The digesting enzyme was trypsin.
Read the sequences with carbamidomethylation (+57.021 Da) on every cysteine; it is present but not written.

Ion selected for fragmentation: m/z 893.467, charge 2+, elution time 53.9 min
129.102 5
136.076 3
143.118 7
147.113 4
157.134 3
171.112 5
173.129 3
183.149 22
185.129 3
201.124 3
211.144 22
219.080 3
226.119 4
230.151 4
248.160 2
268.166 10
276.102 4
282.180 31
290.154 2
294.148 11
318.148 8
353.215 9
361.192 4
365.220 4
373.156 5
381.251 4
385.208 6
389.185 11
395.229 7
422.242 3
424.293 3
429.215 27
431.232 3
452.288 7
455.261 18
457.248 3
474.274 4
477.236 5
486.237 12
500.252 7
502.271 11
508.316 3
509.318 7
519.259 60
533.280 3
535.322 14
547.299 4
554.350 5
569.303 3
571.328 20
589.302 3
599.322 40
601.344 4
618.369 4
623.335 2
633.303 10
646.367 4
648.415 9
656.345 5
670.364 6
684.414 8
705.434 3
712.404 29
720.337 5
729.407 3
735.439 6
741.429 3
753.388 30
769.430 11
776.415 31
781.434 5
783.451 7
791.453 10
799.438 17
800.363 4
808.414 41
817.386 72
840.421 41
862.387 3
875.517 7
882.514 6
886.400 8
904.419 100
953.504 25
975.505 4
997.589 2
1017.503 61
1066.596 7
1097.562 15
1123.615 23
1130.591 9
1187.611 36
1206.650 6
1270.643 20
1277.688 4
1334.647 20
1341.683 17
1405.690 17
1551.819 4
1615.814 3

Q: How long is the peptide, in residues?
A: Peptide length = 17 residues.

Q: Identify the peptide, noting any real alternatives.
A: AVPLAM(ox)GLISPSNPQM(ox)K (99%)

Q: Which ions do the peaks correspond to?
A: 147.113 -> y1 | 294.148 -> y2 | 519.259 -> y4 | 633.303 -> y5 | 720.337 -> y6 | 817.386 -> y7 | 904.419 -> y8 | 1017.503 -> y9 | 1130.591 -> y10 | 1187.611 -> y11 | 1334.647 -> y12 | 1405.690 -> y13 | 1615.814 -> y15 | 808.414 -> y15 2+ | 171.112 -> b2 | 268.166 -> b3 | 381.251 -> b4 | 452.288 -> b5 | 599.322 -> b6 | 656.345 -> b7 | 769.430 -> b8 | 882.514 -> b9 | 1066.596 -> b11 | 129.102 -> y1-H2O | 230.151 -> y2-CH4SO | 455.261 -> y4-CH4SO | 569.303 -> y5-CH4SO | 753.388 -> y7-CH4SO | 800.363 -> y7-NH3 | 840.421 -> y8-CH4SO | 886.400 -> y8-H2O | 953.504 -> y9-CH4SO | 500.252 -> y9-H2O 2+ | 1123.615 -> y11-CH4SO | 1270.643 -> y12-CH4SO | 1341.683 -> y13-CH4SO | 1551.819 -> y15-CH4SO | 776.415 -> y15-CH4SO 2+ | 535.322 -> b6-CH4SO | 705.434 -> b8-CH4SO | 143.118 -> a2 | 424.293 -> a5 | 571.328 -> a6 | 741.429 -> a8 | 157.134 -> int. LA-CO | 173.129 -> int. IS-CO | 183.149 -> int. PL-CO | 185.129 -> int. LA | 201.124 -> int. IS | 211.144 -> int. PL | 219.080 -> int. AM(ox) | 226.119 -> int. PQ | 276.102 -> int. QM(ox) | 282.180 -> int. PLA | 318.148 -> int. M(ox)GL | 373.156 -> int. PQM(ox) | 385.208 -> int. ISPS | 389.185 -> int. LAM(ox)G | 429.215 -> int. PLAM(ox) | 431.232 -> int. M(ox)GLI | 486.237 -> int. PLAM(ox)G